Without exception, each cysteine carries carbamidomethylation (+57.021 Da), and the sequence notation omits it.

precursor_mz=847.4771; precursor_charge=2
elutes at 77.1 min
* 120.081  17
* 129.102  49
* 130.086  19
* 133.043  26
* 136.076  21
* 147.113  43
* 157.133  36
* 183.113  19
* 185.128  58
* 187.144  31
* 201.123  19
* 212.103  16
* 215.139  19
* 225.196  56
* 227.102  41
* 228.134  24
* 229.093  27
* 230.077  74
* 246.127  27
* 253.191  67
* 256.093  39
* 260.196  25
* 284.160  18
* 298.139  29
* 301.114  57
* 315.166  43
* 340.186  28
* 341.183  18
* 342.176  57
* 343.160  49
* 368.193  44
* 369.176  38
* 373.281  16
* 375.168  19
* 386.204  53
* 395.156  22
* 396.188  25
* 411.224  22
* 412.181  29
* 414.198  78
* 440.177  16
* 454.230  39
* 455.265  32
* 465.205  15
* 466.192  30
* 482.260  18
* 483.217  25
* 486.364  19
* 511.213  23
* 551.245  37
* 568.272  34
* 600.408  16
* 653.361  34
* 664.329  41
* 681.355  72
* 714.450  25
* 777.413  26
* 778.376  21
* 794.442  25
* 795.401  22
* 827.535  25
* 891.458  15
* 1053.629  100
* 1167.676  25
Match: GGDLALNPELNNLIIK [99%]
Modified residues: none; Elemental formula: C75H128N20O24; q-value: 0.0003; Observed mass: 1692.940 Da; Order not shown by the fragments: G1-D3, P8-E9
Labelled peaks: 129.102 y1-H2O, 130.086 y1-NH3, 147.113 y1, 230.077 b3, 260.196 y2, 315.166 a4, 340.186 int. PEL, 342.176 int. LNN, 343.160 b4, 373.281 y3, 386.204 a5, 396.188 b5-H2O, 414.198 b5, 454.230 int. LNPE, 486.364 y4, 568.272 int. PELNN, 600.408 y5, 681.355 int. PELNNL, 714.450 y6, 827.535 y7, 1053.629 y9, 1167.676 y10

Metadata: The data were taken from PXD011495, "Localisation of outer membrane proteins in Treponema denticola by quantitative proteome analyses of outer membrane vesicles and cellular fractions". The origin of the sample is Treponema denticola ATCC 35405. Sample details: strain: ATCC 35405. Digestion enzyme: trypsin. Acquired on Q Exactive.